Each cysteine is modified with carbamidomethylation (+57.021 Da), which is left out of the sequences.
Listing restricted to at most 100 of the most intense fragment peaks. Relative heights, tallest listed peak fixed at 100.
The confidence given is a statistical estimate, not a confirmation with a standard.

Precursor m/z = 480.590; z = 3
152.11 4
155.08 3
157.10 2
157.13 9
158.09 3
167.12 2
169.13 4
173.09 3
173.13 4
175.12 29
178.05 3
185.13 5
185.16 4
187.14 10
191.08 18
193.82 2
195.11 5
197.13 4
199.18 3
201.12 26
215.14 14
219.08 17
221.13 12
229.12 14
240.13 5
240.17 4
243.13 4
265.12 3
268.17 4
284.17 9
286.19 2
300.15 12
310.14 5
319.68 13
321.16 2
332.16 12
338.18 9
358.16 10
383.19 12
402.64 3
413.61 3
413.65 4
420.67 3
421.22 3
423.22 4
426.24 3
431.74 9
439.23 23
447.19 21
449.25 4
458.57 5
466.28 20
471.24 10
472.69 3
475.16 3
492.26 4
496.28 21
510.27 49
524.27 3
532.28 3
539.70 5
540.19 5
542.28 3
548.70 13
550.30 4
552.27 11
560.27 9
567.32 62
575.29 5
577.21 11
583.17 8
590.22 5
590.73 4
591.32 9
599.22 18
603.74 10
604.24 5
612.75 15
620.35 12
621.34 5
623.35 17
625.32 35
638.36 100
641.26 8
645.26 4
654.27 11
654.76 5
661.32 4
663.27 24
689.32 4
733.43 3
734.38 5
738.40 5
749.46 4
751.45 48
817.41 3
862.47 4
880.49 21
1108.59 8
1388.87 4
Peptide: M[Oxidation]ALDIEIATYRK
Probability correct: 99%
Mods: oxidation on M1; Calculated monoisotopic mass: 1438.7490 Da; Matched intensity: 50%; Order not shown by the fragments: M1-A2, Y10-K12
Marked peaks: 466.28 [y3+], 567.32 [y4+], 284.17 [y4++], 638.36 [y5+], 319.68 [y5++], 751.45 [y6+], 880.49 [y7+], 1108.59 [y9+], 219.08 [b2+], 332.16 [b3+], 447.19 [b4+], 560.27 [b5+], 689.32 [b6+], 286.19 [y2-NH3+], 449.25 [y3-NH3+], 620.35 [y5-H2O+], 733.43 [y6-H2O+], 431.74 [y7-H2O++], 155.08 [b2-CH4SO+], 268.17 [b3-CH4SO+], 383.19 [b4-CH4SO+], 496.28 [b5-CH4SO+], 625.32 [b6-CH4SO+], 738.40 [b7-CH4SO+], 191.08 [a2+], 532.28 [a5+], 661.32 [a6+], 300.15 [internal ALD], 358.16 [internal DIE], 421.22 [internal TYR], 471.24 [internal LDIE], 492.26 [internal ATYR]

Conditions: This sample is of Mus musculus origin. Sample details: strain: conditionally immortalized mouse podocyte line; material: differentiated podocytes (cultured cells); treatment: dasatinib; dose: 2 µM; time: 1 h treatment; extract: phosphotyrosine immunoprecipitation, in-gel trypsin digest. The digesting enzyme was trypsin. Instrument of acquisition: Q Exactive.